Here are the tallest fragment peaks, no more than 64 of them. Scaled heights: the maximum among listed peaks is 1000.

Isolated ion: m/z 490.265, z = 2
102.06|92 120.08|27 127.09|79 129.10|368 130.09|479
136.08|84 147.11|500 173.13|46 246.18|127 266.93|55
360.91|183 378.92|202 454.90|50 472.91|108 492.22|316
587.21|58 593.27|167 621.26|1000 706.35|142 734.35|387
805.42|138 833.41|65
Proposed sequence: [Gln->pyro-Glu]-QTFFNLVK
Probability correct: 40%
Other possibilities: RGYLEDVK (25%)
The evidence is split between these peptides.
Explained peaks (top candidate):
- y1, 147.11
- y2, 246.18
- b5, 621.26
- b6, 734.35
- b7, 833.41
- y1-H2O, 129.10
- y1-NH3, 130.09
- a5, 593.27
- a6, 706.35
- a7, 805.42
- Imm-F, 120.08

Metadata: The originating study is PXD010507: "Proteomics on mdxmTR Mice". The sample comes from Mus musculus. The sample: strain: mdxmTR; material: skeletal muscle. Peptides were generated by digestion with trypsin. MS/MS acquired on Q Exactive.